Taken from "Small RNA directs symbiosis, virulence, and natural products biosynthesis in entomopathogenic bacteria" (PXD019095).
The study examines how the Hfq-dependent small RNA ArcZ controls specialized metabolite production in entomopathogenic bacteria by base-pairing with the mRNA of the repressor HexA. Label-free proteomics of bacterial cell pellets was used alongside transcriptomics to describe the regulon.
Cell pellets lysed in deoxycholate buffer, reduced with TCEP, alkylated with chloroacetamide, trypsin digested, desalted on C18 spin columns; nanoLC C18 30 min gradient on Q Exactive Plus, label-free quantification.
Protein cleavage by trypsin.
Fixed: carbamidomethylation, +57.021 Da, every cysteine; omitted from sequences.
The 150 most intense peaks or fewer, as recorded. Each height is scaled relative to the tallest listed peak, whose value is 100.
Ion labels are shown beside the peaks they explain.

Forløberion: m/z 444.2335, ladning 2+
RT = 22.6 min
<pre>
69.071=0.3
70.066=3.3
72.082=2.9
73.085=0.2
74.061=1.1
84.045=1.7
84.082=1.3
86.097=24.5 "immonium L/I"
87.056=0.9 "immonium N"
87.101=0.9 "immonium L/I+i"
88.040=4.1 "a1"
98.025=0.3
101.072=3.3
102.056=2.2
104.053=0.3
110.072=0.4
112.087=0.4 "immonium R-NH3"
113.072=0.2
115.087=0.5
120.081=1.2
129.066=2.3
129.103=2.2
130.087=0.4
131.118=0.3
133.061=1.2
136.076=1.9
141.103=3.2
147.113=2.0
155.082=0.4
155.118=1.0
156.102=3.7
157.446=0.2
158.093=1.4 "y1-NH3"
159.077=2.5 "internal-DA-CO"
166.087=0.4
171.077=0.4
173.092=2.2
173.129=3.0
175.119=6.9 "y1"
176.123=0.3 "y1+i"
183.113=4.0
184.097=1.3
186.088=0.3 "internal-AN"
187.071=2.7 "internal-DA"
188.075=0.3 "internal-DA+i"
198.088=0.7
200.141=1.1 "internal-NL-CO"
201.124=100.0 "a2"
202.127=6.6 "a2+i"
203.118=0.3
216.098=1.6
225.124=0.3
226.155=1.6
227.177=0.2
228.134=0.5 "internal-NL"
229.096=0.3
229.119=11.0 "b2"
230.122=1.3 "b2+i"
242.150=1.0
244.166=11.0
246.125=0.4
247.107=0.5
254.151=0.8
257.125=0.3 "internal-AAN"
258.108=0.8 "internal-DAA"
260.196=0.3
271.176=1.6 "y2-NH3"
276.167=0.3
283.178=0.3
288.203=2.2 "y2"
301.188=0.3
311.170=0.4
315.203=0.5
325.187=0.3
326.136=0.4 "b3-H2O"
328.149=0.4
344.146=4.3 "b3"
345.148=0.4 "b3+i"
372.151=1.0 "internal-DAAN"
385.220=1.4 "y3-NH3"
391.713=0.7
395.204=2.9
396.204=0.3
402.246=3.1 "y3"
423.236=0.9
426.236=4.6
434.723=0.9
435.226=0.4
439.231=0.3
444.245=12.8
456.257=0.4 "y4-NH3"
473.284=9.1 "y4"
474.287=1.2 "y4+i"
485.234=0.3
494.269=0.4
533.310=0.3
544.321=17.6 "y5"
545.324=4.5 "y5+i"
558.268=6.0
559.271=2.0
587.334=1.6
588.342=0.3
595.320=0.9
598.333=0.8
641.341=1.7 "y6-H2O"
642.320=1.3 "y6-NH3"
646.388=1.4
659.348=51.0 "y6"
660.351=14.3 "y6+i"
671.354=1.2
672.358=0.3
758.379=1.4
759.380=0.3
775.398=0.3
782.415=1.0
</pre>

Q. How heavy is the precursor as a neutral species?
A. The value is 886.452 Da, the product of (m/z − 1.00728) and 2.

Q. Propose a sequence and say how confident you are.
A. DIDAANLR (0.99)
Probable second peptide in the scan: GASLYGYR [z=2] - 129.066: b2, 216.098: b3, 395.204: y3, 558.268: y4, 671.354: y5, 758.379: y6